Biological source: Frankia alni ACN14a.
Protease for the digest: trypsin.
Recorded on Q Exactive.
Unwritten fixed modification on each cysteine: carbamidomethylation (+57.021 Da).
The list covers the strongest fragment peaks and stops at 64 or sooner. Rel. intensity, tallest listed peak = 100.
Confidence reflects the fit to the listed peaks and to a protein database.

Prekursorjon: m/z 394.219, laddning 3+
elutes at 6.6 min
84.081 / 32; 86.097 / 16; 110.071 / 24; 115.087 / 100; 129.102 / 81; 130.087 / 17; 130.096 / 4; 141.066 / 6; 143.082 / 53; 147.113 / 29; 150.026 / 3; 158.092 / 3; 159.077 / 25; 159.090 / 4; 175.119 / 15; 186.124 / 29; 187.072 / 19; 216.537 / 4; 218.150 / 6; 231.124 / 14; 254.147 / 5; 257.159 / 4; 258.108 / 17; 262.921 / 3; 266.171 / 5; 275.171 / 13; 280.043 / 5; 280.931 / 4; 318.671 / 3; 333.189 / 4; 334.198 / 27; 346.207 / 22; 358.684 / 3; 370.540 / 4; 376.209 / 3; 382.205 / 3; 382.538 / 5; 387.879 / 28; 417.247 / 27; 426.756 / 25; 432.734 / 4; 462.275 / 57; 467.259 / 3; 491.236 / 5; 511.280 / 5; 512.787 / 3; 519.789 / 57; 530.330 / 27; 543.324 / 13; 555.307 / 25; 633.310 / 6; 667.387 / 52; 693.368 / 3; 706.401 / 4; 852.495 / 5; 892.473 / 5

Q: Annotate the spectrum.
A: 84.081: imm K-NH3 | 86.097: imm L/I | 110.071: imm H | 115.087: a2 | 129.102: y1-H2O | 130.087: y1-NH3 | 143.082: b2 | 147.113: y1 | 159.077: internal AD-CO | 186.124: internal GK | 187.072: internal AD | 218.150: y2 | 257.159: y6-NH3^2+ | 258.108: b3 | 275.171: y3 | 334.198: y7^2+ | 346.207: y4 | 370.540: y12^3+ | 417.247: y5 | 426.756: y9^2+ | 462.275: y10^2+ | 511.280: y11-NH3^2+ | 519.789: y11^2+ | 530.330: y6 | 555.307: y12^2+ | 633.310: b7-H2O | 667.387: y7

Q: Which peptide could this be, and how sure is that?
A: AADAGKHLAAGAK
Assignment confidence: confident, 99%
Not ruled out: none